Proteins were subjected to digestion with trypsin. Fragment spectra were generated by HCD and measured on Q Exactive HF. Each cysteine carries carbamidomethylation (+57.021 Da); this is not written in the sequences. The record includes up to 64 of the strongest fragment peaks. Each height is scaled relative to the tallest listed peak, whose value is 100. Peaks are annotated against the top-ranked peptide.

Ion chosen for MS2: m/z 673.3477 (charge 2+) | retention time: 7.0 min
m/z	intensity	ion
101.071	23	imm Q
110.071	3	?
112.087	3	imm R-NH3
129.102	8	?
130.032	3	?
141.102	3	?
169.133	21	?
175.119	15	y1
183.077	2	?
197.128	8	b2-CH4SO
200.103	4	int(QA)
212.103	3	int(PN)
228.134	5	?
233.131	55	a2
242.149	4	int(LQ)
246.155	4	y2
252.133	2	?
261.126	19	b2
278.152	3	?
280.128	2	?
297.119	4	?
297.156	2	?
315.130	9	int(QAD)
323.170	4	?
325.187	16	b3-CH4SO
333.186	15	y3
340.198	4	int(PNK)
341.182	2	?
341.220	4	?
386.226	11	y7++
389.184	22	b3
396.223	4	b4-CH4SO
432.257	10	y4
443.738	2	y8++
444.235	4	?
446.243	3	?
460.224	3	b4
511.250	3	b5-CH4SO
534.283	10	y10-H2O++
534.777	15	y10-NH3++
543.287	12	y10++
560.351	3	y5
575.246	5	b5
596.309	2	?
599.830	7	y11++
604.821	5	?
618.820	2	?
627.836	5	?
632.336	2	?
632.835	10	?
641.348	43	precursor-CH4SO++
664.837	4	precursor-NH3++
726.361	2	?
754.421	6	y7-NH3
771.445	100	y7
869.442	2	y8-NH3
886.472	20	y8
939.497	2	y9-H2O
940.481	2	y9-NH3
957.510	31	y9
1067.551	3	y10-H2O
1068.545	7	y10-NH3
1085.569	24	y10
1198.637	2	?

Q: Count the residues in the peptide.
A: The peptide has 12 residues.

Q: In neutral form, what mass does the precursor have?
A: 1344.681 Da, from (m/z − 1.00728) × 2.

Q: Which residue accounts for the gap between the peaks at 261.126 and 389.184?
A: The two peaks differ by 128.058; this matches glutamine (Q), residue mass 128.059.

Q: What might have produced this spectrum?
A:
1. M[+15.9949]LQADPNKVSAR, 0.99

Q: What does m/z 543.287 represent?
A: The signal at m/z 543.287 corresponds to y10++, namely the last 10 residues (QADPNKVSAR), charge 2+.

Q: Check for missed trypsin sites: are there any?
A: It contains 1, located after K8.